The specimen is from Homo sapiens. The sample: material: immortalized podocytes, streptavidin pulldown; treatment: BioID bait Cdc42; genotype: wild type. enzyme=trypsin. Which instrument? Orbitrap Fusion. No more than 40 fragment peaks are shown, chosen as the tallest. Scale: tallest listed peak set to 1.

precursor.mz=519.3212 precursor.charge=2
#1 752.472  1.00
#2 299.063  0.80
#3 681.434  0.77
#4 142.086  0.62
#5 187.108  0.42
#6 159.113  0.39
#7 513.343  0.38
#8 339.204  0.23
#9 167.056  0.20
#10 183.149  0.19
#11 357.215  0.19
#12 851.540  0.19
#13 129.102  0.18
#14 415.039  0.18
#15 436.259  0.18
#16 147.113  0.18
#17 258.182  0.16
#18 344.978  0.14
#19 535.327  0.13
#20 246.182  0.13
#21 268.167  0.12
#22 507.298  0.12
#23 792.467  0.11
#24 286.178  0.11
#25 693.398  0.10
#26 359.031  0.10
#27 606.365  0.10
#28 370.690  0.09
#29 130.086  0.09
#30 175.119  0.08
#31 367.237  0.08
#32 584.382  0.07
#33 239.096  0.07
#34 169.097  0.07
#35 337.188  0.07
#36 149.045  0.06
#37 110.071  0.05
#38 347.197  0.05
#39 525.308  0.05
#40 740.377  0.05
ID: K[Carboxymethyl]VAPAPAVVK 75%; alternatively something unlisted 25%
Neutral mass: 1036.628 Da
Fragment assignments: 129.10 is y1-H2O, 130.09 is y1-NH3, 147.11 is y1, 159.11 is a1, 169.10 is int(AP), 246.18 is y2, 258.18 is a2, 268.17 is b2-H2O, 286.18 is b2, 337.19 is int(APAP), 339.20 is b3-H2O, 357.22 is b3, 367.24 is int(PAVV), 436.26 is b4-H2O, 507.30 is b5-H2O, 513.34 is y5, 525.31 is b5, 535.33 is int(PAPAVV), 584.38 is y6, 681.43 is y7, 693.40 is b7, 752.47 is y8, 792.47 is b8, 851.54 is y9